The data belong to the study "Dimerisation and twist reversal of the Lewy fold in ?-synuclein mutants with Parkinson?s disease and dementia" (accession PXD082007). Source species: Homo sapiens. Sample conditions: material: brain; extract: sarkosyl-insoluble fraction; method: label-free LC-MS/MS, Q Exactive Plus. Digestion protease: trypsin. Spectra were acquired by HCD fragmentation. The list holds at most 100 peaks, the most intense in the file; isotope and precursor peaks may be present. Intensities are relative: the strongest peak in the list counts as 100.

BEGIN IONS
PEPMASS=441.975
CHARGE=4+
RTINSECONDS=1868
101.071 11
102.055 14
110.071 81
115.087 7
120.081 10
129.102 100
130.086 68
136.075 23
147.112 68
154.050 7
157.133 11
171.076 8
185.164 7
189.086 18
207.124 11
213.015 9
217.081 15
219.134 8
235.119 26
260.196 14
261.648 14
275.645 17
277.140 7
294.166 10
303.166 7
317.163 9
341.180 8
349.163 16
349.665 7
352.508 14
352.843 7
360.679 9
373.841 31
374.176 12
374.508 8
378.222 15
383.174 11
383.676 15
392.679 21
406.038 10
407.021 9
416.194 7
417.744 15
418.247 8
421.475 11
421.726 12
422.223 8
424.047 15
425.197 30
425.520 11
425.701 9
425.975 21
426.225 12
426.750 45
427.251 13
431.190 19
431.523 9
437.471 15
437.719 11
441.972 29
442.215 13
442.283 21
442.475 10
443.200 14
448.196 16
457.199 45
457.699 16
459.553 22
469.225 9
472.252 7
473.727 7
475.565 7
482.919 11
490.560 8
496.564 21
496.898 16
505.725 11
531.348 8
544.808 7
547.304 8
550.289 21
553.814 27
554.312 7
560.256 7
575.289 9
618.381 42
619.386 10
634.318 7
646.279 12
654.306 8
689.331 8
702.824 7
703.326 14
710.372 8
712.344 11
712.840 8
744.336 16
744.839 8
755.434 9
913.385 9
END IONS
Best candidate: HRAGQM[Oxidation]SEPHSGLTLK, almost certain, 99%
Chemical formula: C73H121N25O24S
Monoisotopic mass: 1763.8737 Da
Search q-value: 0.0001
Source protein: Adhesion G protein-coupled receptor B3 (ADGRB3, O60242)
Neutral mass: 1763.871 Da
Peak annotations: 147.112 (y(1)), 260.196 (y(2)), 531.348 (y(5)), 618.381 (y(6)), 755.434 (y(7)), 378.222 (y(7) 2+), 426.750 (y(8) 2+), 294.166 (b(2)), 550.289 (b(5)), 275.645 (b(5) 2+), 349.163 (b(6) 2+), 392.679 (b(7) 2+), 913.385 (b(8)), 457.199 (b(8) 2+), 505.725 (b(9) 2+), 383.174 (b(10) 3+), 646.279 (b(12) 2+), 431.190 (b(12) 3+), 702.824 (b(13) 2+), 129.102 (y(1)-H2O), 130.086 (y(1)-NH3), 417.744 (y(8)-H2O 2+), 277.140 (b(2)-NH3), 383.676 (b(7)-H2O 2+), 448.196 (b(8)-H2O 2+), 744.336 (b(14)-H2O 2+), 425.975 (precursor-CH4SO 4+), 437.471 (precursor-H2O 4+), 437.719 (precursor-NH3 4+), 441.972 (precursor 4+), 189.086 (int SE-CO), 207.124 (int PH-CO), 217.081 (int SE), 235.119 (int PH), 101.071 (imm(Q)), 102.055 (imm(E)), 110.071 (imm(H)), 349.665 (b(6) 2+ M+1), 418.247 (y(8)-H2O 2+ M+1), 426.225 (precursor-CH4SO 4+ M+1), 427.251 (y(8) 2+ M+1), 431.523 (b(12) 3+ M+1), 457.699 (b(8) 2+ M+1), 619.386 (y(6) M+1), 744.839 (b(14)-H2O 2+ M+1)